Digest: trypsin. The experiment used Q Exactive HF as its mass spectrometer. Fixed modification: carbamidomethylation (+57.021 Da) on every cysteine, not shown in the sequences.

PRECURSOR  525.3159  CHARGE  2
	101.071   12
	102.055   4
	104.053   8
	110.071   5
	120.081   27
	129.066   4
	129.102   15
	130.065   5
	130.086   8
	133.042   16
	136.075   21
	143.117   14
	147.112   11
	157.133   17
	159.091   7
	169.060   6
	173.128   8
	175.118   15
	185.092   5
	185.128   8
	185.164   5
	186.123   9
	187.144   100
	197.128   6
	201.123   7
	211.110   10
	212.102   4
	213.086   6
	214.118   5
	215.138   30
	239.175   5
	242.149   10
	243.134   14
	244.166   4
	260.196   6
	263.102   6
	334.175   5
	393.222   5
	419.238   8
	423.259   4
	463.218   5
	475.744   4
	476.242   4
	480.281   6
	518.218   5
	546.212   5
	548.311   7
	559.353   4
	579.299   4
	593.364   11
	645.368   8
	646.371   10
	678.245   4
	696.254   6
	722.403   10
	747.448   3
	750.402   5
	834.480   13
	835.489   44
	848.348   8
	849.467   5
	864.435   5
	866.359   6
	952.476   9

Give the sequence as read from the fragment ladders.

Precursor m/z 525.3159 at 2+ works out to 1048.617 Da neutral mass.

In the y series, reading runs from the C-terminus and begins at water plus a proton (19.018):
y1 147.112: +128.094 = K
y2 260.196: +113.084 = L/I
y3 423.259: +163.063 = Y
y4 480.281: +57.022 = G
y5 593.364: +113.083 = L/I
y6 722.403: +129.039 = E
y7 835.489: +113.086 = L/I
What remains between the final y ion and the whole peptide (MH+)? 214.14 = perhaps L/I + T (order unknown)

What the steps support is <214.14>LELGYLK; they leave the rest open. Any L could be I.

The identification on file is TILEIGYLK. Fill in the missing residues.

214.14 = TI (calculated 214.132)
Its calculated mass is 1048.617 Da, and the precursor gives 1048.617.

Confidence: firm, 99%
Labelled peaks: y1 at 147.112, y2 at 260.196, y3 at 423.259, y4 at 480.281, y5 at 593.364, y6 at 722.403, y7 at 835.489, b2 at 215.138, y1-H2O at 129.102, y1-NH3 at 130.086, b2-H2O at 197.128, a2 at 187.144, IGY internal at 334.175, EIGY internal at 463.218, immonium E at 102.055, immonium Y at 136.075